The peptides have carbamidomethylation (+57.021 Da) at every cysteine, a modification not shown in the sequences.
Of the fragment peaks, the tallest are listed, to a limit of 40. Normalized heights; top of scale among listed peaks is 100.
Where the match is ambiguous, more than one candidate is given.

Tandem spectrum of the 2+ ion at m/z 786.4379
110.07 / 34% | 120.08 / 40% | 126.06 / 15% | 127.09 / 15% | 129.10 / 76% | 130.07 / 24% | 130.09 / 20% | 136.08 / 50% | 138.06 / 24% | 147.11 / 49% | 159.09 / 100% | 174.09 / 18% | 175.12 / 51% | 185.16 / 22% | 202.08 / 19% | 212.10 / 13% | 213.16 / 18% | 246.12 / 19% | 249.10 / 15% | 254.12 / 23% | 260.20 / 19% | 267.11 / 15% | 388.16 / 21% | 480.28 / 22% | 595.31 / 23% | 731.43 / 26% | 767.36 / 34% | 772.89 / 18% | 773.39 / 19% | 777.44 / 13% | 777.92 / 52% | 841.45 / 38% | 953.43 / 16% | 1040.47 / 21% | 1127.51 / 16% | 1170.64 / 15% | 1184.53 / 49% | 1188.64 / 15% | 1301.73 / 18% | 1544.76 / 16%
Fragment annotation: 175.12 y1, 731.43 y6, 1188.64 y10, 1301.73 y11, 841.45 b7, 1170.64 b10, 254.12 b2-NH3, 777.44 parent-H2O^2, 777.92 parent-NH3^2
Likeliest peptide: NRITLQDVVMLNR
Est. probability: 90%
Could also be: -
Chemical formula: C66H118N22O20S | Calculated monoisotopic mass: 1570.8613 Da | Precursor error: -0.1 ppm | Backbone bonds with an ion: 5 of 12 | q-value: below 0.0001 | Protein: Ras GTPase-activating-like protein IQGAP1 (DPMN_106592, A0A9D4K591) | Protein positions: 1045-1057 | Organism: Dreissena polymorpha | Measured neutral mass: 1570.861 Da | Order not fixed by the main ion series: N1-R2, T4-D7, V8-M10, L11-N12
Probable second peptide in the scan: NSWGSSWGDDGYIK (2+), giving 147.11 y1, 202.08 b2, 260.20 y2, 388.16 b3, 480.28 y4, 595.31 y5, 767.36 y7, 953.43 y8, 1040.47 y9, 1184.53 y11

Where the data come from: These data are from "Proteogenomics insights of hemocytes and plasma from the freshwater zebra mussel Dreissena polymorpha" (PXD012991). Sampled organism(s): Dreissena polymorpha. The digesting enzyme was trypsin. Instrument | Q Exactive.